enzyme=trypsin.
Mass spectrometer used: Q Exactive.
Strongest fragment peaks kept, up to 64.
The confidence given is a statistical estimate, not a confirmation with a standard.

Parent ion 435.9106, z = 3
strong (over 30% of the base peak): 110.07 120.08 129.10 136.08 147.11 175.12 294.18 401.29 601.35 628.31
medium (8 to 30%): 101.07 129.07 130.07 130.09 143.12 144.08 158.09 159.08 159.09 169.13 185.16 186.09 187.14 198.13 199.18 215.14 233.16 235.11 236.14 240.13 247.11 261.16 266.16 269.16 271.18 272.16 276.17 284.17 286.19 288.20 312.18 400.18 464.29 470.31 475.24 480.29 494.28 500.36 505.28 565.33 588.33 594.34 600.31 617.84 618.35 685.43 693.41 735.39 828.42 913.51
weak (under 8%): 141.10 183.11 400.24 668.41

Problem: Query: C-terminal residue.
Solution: Lysine (K)

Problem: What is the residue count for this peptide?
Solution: 12 residues.

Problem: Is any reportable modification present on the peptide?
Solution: No modifications to list.

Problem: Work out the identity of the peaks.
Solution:
mz,ion
147.11,y1
294.18,y2
464.29,y4
565.33,y5
617.84,y11(2+)
129.07,b2
628.31,b6
129.10,y1-18
130.09,y1-17
276.17,y2-18
101.07,a2
600.31,a6
272.16,int LTG
120.08,imm(F)

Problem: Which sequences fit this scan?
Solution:
1. AGDRVELTGIFK | 99%

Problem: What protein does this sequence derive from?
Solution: DNA replication licensing factor MCM4 (NCU02539, Q7SHS5), residues 503 to 514.

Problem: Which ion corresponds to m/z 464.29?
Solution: The annotation at m/z 464.29 is y4, which stands for the last 4 residues (GIFK), charge 1+.

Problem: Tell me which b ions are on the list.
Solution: b2 and b6.